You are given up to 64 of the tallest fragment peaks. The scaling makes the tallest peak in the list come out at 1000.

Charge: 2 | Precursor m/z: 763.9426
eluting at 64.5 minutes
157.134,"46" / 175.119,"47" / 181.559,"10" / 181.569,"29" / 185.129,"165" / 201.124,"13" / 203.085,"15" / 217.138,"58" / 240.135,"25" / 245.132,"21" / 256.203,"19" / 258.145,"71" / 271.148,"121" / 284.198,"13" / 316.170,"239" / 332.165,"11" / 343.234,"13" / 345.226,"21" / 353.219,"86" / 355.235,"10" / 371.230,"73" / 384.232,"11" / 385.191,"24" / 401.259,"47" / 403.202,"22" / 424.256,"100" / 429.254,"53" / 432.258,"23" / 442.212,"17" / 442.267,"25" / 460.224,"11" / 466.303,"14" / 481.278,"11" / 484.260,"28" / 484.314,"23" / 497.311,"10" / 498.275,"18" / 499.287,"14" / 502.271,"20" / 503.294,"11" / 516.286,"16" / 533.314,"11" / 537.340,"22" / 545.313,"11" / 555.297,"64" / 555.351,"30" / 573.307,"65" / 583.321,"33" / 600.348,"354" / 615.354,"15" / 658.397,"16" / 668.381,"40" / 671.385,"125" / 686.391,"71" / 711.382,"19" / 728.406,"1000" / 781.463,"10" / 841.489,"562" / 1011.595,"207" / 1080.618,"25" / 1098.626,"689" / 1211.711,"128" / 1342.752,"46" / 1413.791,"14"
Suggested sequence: IAMISK[+42.0106]IGAPASGLR [confident, 99%]
Modifications: acetylation on K6 | Chemical formula: C67H119N19O19S | Theoretical neutral mass: 1525.8650 Da | Intensity explained: 87% | Neutral mass: 1525.871 Da
Peak labels:
157.134,a2
175.119,y1
185.129,b2
201.124,int. IS
203.085,int. AM
217.138,int. MI-CO
240.135,int. APA
245.132,int. MI
256.203,int. K[+42.0106]I-CO
258.145,int. SK[+42.0106]
284.198,int. K[+42.0106]I
316.170,b3
332.165,int. MIS
345.226,y3
353.219,int. ISK[+42.0106]-H2O
371.230,int. ISK[+42.0106]
401.259,a4
403.202,int. AMIS
429.254,b4
432.258,y4
484.314,int. ISK[+42.0106]I
498.275,b5-H2O
502.271,int. MISK[+42.0106]
503.294,y5
516.286,b5
583.321,y6-NH3
600.348,y6
658.397,a6
668.381,b6-H2O
671.385,y7
686.391,b6
711.382,y8-NH3
728.406,y8
781.463,b7-H2O
841.489,y9
1011.595,y10
1080.618,y11-H2O
1098.626,y11
1211.711,y12
1342.752,y13
1413.791,y14

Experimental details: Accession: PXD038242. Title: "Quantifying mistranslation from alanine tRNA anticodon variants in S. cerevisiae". The specimen is from Saccharomyces cerevisiae. Conditions of this sample: material: cells; medium: medium lacking leucine and uracil. The protease here was trypsin. Run on Orbitrap Eclipse, fragmented with HCD.